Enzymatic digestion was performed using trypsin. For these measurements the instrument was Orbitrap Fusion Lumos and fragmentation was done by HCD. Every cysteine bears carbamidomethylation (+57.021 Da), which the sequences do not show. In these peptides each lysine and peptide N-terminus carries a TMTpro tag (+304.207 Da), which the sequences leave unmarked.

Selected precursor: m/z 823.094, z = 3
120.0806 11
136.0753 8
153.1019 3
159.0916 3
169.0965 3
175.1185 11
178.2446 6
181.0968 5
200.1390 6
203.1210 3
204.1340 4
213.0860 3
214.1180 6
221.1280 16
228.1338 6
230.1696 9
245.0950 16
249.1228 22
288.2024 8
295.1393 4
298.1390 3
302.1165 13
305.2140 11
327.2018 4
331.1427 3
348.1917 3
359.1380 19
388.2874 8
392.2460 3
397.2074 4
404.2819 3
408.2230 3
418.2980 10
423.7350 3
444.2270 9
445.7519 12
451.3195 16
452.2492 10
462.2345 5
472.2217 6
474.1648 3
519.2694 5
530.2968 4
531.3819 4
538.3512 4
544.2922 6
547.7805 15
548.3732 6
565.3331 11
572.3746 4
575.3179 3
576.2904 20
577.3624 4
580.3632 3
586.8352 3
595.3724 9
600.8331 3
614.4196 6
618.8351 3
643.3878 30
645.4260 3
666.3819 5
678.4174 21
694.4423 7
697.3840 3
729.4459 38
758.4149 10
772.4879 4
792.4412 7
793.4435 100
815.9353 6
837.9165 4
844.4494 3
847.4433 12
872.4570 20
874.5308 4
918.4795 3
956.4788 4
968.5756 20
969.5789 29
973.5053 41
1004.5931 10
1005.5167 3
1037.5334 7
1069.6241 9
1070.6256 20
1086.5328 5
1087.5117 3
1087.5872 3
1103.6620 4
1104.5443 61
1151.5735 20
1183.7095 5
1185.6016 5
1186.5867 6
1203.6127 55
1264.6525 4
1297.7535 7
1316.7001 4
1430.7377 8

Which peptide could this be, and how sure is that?
M(ox)LLDPM(ox)GGIVMTNDGNAILR
Estimated confidence: almost certain, 99%

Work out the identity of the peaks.
175.1185 y1; 288.2024 y2; 643.3878 y6; 758.4149 y7; 872.4570 y8; 973.5053 y9; 1104.5443 y10; 1203.6127 y11; 1316.7001 y12; 1430.7377 y14; 837.9165 y16++; 452.2492 b1; 565.3331 b2; 678.4174 b3; 793.4435 b4; 1037.5334 b6; 1151.5735 b8; 1264.6525 b9; 956.4788 y9-NH3; 1086.5328 y10-H2O; 1087.5117 y10-NH3; 1185.6016 y11-H2O; 1186.5867 y11-NH3; 614.4196 b3-CH4SO; 729.4459 b4-CH4SO; 213.0860 internal DP; 228.1338 internal GGI; 245.0950 internal PM(ox); 302.1165 internal PM(ox)G; 327.2018 internal GGIV; 359.1380 internal PM(ox)GG; 472.2217 internal PM(ox)GGI; 305.2140 whole tag